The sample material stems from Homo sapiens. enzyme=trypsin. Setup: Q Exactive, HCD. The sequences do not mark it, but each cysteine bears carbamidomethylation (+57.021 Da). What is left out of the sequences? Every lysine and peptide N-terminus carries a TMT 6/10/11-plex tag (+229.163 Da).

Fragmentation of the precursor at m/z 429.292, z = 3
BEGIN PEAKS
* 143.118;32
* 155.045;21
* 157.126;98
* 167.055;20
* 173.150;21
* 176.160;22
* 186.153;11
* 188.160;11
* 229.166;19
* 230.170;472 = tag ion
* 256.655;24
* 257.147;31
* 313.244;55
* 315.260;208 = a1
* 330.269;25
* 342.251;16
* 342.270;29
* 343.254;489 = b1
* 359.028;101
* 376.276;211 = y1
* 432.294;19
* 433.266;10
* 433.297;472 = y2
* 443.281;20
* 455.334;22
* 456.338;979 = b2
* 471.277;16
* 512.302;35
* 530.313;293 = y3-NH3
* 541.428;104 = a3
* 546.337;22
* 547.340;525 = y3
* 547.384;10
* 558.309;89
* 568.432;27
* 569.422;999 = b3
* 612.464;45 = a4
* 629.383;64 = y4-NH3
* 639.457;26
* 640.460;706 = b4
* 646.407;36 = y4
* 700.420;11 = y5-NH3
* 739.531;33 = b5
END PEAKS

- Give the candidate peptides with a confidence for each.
  * ILLAVNGK (secure)

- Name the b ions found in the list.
  b1, b2, b3, b4 and b5.

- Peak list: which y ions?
  y1, y2, y3 and y4.

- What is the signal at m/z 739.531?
  The peak at m/z 739.531 is b5: the first 5 residues (ILLAV), charge 1+.

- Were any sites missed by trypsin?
  No missed sites.